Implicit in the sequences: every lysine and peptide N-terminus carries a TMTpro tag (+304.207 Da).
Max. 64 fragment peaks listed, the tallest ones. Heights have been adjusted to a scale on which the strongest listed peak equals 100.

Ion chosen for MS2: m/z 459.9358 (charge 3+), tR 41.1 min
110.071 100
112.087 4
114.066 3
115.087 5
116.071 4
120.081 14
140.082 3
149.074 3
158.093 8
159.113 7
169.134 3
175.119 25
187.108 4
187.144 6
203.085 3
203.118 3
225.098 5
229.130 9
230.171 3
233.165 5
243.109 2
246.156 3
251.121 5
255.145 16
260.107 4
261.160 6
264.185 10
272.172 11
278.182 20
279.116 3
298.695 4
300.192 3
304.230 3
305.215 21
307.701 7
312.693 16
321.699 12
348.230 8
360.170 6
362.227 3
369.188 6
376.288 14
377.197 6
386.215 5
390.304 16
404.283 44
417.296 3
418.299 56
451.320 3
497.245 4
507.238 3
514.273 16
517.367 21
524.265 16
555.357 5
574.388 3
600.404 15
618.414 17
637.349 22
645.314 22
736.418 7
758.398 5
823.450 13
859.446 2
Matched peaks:
m/z 110.071: imm. H
m/z 112.087: imm. R-NH3
m/z 120.081: imm. F
m/z 158.093: y1-NH3+
m/z 159.113: int. SV-CO
m/z 175.119: y1+
m/z 187.108: int. SV
m/z 203.085: int. MA
m/z 225.098: int. HS
m/z 229.130: y2-NH3+
m/z 233.165: int. LF-CO
m/z 246.156: y2+
m/z 251.121: int. FM-CO
m/z 261.160: int. LF
m/z 278.182: b2++
m/z 279.116: int. FM
m/z 300.192: int. SVL
m/z 305.215: whole tag
m/z 312.693: b3-H2O++
m/z 321.699: b3++
m/z 360.170: y3-NH3+
m/z 362.227: b4-H2O++
m/z 377.197: y3+
m/z 390.304: a1+
m/z 418.299: b1+
m/z 507.238: y4-NH3+
m/z 524.265: y4+
m/z 555.357: b2+
m/z 637.349: y5+
m/z 736.418: y6+
m/z 823.450: y7+
Peptide call: LHSVLFMAR [0.99]
Modifications: only the fixed ones
Chemical formula: C57[13C]7H105N15[15N]2O14S
Calculated mass: 1376.7923 Da
Matched intensity: 61%
Cleavages seen: 8 of 8
Taxon: Homo sapiens
Observed mass: 1376.786 Da
Residues whose order the peaks leave open: none

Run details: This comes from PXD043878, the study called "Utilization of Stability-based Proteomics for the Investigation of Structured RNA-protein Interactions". The sample under study is from Homo sapiens. Recorded for this sample: strain: LNCaP; material: nuclear lysate. Peptides were generated by digestion with trypsin. The instrument in this experiment was Orbitrap Exploris 480; ions were fragmented by HCD.